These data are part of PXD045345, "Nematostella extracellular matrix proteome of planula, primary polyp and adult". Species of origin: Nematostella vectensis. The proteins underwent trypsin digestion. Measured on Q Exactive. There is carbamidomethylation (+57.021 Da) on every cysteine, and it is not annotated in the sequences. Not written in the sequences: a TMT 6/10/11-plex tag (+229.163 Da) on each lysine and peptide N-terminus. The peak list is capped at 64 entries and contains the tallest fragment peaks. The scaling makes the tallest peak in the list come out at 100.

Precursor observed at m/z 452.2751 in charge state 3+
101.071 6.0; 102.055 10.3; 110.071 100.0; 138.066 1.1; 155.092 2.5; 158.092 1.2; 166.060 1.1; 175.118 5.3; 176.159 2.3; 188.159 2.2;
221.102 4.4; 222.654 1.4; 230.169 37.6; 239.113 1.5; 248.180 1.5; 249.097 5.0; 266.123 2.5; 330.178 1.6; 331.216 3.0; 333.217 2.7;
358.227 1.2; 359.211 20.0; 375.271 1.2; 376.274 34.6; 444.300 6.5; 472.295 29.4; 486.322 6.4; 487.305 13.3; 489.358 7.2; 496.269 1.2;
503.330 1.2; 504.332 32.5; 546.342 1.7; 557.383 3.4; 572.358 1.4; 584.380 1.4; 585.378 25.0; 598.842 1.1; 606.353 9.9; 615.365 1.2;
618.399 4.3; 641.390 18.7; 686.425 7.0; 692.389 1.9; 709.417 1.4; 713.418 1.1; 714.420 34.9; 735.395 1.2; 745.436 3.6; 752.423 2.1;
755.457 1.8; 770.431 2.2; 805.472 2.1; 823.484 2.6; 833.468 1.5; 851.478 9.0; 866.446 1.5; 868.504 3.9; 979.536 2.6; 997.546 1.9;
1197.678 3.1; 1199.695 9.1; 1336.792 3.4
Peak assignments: 110.07 -> H immonium | 230.17 -> tag ion | 714.42 -> b4 | 376.27 -> y1 | 504.33 -> y2 | 472.30 -> b2 | 585.38 -> b3 | 359.21 -> b1 | 641.39 -> y3 | 487.31 -> y2-NH3 | 102.06 -> E immonium | 851.48 -> b5 | 686.43 -> a4 | 444.30 -> a2 | 486.32 -> y2-H2O | 101.07 -> Q immonium | 557.38 -> a3 | 331.22 -> a1 | 979.54 -> b6 | 823.48 -> a5 | 266.12 -> int HQ | 770.43 -> y4 | 752.42 -> y4-H2O | 833.47 -> b5-H2O
Top hit: EILEHQK (firm, 99%)
Elemental formula: C55[13C]8H105N13[15N]2O17
Theoretical neutral mass: 1353.8022 Da
Error: +0.9 ppm
Matched intensity: 80%
Cleavages seen: 6 of 6
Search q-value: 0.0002
From protein: CWF21 domain-containing protein (NEMVEDRAFT_v1g86218, A7RM21)
Protein positions: 55-61
Neutral mass: 1353.803 Da
Residues whose order the peaks leave open: none